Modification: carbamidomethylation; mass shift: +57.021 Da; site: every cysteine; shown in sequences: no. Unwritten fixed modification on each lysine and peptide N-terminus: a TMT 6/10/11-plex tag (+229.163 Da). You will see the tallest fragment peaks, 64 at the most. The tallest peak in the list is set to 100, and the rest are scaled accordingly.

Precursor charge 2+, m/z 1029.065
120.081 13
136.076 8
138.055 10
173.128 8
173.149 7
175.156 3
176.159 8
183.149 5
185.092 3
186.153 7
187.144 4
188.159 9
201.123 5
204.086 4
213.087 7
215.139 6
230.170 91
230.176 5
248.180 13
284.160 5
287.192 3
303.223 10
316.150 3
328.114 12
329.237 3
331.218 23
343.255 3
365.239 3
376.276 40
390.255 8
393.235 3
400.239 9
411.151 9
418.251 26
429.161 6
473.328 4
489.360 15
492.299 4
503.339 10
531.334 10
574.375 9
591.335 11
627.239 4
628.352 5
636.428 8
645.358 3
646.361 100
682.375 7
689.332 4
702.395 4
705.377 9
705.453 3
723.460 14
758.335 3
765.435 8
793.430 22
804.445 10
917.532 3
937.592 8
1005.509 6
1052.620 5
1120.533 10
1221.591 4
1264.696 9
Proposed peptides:
1) TSIDFPDDTLSFIK, probability 0.99
Modifications: only the fixed ones
Chemical formula: C89[13C]8H151N17[15N]2O29
Cleavages seen: 12 of 13
Protein: Semaphorin 6D (Sema6d, A0A0G2JZC4)
Protein positions: 381-394
Stretches of unproven order: P6-D7
Labelled peaks:
120.081 immonium F
173.128 int. SI-28
185.092 int. PD-28
187.144 int. TL-28
201.123 int. SI
213.087 int. PD
215.139 int. TL
230.170 cleaved tag
303.223 a1
316.150 int. SID
328.114 int. PDD
331.218 b1
376.276 y1
390.255 a2
400.239 b2-18
418.251 b2
429.161 int. PDDT
489.360 y2
503.339 a3
531.334 b3
628.352 b4-18
636.428 y3
646.361 b4
705.453 y4-18
723.460 y4
765.435 a5
793.430 b5
937.592 y6
1005.509 b7
1052.620 y7
1120.533 b8
1221.591 b9
1264.696 y9

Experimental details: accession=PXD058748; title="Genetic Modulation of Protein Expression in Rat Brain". The sample was obtained from Rattus norvegicus. The sample: material: whole brain. The digesting enzyme was trypsin. Data were collected with HCD fragmentation on Orbitrap Fusion.